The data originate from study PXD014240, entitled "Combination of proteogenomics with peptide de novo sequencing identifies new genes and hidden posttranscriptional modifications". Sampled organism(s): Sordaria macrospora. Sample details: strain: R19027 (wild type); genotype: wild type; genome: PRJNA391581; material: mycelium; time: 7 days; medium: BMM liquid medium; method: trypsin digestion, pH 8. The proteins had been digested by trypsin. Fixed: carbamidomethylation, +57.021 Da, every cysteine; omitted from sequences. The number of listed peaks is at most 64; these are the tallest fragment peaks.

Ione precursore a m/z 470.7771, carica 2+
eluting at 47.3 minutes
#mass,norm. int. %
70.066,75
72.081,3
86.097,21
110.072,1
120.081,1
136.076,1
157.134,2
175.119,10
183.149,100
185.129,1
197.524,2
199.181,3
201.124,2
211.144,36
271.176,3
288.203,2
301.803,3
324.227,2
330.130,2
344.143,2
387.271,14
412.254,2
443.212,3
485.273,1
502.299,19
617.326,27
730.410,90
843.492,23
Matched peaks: y1 = 175.119; y2 = 288.203; y3 = 387.271; y4 = 502.299; y5 = 617.326; y6 = 730.410; y7 = 843.492; b2 = 211.144; b3 = 324.227; y2-NH3 = 271.176; y4-NH3 = 485.273; a2 = 183.149; internal DDV = 330.130; internal IDD = 344.143; internal IDDV = 443.212; imm. P = 70.066; imm. V = 72.081; imm. L/I = 86.097
Candidate sequences:
#1 PIIDDVIR, probability 99%
PTMs: none; Formula: C42H73N11O13; Calculated monoisotopic mass: 939.5389 Da; Intensity explained: 96%; Source protein: Dienelactone hydrolase domain-containing protein (SMACR_09573, A0A8S8Z9P7); Species: Sordaria macrospora; Precursor neutral mass: 939.540 Da; Residues whose order the peaks leave open: none